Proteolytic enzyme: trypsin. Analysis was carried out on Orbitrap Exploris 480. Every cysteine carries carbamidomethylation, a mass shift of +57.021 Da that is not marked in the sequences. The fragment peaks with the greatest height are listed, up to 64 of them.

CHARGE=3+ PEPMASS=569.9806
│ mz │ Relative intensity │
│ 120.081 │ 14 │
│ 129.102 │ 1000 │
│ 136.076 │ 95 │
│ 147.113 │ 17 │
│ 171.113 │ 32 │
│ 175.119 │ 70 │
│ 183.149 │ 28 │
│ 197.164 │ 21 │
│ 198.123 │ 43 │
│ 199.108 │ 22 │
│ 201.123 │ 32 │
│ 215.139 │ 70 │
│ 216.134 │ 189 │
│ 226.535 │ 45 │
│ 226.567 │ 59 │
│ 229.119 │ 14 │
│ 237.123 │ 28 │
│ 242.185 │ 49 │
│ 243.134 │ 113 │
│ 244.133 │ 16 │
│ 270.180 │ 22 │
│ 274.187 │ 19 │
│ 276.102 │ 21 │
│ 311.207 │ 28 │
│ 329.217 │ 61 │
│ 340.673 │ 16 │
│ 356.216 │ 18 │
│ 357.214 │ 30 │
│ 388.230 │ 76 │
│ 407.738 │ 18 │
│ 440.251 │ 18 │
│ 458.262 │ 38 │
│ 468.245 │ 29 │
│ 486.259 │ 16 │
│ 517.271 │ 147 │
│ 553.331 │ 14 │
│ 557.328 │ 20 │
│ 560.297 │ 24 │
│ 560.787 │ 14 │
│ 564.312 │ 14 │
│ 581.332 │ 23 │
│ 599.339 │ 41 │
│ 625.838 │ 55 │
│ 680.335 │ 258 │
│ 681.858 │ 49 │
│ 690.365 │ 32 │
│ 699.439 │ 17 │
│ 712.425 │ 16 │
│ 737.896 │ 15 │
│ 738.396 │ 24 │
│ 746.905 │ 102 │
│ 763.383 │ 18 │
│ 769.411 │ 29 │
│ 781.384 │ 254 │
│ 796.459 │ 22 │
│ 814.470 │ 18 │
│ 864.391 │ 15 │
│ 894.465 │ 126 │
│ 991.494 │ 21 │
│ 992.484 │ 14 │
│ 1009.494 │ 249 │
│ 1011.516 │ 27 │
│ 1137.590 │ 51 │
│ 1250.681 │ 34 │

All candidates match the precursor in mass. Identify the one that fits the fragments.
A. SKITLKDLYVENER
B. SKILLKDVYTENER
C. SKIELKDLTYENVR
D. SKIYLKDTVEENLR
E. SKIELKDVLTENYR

Candidate C: SKIELKDLTYENVR. b and y ions matched: 5 for A, 5 for B, 20 for C, 5 for D and 14 for E.

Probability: 99%
Peak labels: 136.076: immonium Y | 175.119: y1 | 198.123: b2-H2O | 199.108: b2-NH3 | 201.123: DL-CO internal | 215.139: LT internal | 216.134: b2 | 229.119: DL internal | 242.185: KI internal | 243.134: IE internal | 274.187: y2 | 311.207: b3-H2O | 329.217: b3 | 340.673: y5(2+) | 356.216: IEL internal | 357.214: LKD internal | 388.230: y3 | 407.738: b7(2+) | 440.251: b4-H2O | 458.262: b4 | 486.259: ELKD internal | 517.271: y4 | 553.331: b5-H2O | 560.297: y9-H2O(2+) | 560.787: y9-NH3(2+) | 564.312: parent-NH3(3+) | 625.838: y10(2+) | 680.335: y5 | 681.858: y11-NH3(2+) | 690.365: y11(2+) | 699.439: b6 | 737.896: y12-H2O(2+) | 738.396: y12-NH3(2+) | 746.905: y12(2+) | 763.383: y6-H2O | 781.384: y6 | 796.459: b7-H2O | 814.470: b7 | 894.465: y7 | 991.494: y8-H2O | 1009.494: y8 | 1137.590: y9 | 1250.681: y10